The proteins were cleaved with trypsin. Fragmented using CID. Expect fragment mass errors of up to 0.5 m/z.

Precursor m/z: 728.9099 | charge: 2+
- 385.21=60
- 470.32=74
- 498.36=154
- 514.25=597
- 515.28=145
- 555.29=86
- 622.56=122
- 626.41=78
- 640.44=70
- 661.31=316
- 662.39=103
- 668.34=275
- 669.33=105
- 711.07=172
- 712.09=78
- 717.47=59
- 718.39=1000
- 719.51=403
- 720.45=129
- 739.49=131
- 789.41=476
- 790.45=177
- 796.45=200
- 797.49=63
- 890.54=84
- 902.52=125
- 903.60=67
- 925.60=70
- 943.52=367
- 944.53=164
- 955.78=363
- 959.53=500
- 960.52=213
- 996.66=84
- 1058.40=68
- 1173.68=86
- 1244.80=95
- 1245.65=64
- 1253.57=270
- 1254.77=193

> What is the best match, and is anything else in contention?
VIADVGLAGFPNVGK (prob. 0.99)

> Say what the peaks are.
514.25 y5; 661.31 y6 +F; 718.39 y7 +G; 789.41 y8 +A; 902.52 y9 +L; 959.53 y10 +G; 1173.68 y12 +DV; 1244.80 y13 +A; 498.36 b5; 555.29 b6 +G; 668.34 b7 +L; 739.49 b8 +A; 796.45 b9 +G; 943.52 b10 +F; 1253.57 b13 +PNV; 925.60 b10-H2O; 470.32 a5; 640.44 a7; 515.28 y5 isotope; 662.39 y6 isotope; 669.33 b7 isotope; 719.51 y7 isotope; 790.45 y8 isotope; 797.49 b9 isotope; 903.60 y9 isotope; 944.53 b10 isotope; 960.52 y10 isotope; 1245.65 y13 isotope; 1254.77 b13 isotope

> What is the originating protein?
GTPase Obg (obg, A0A1M5ZGL2, Butyrivibrio fibrisolvens), residues 159 to 173.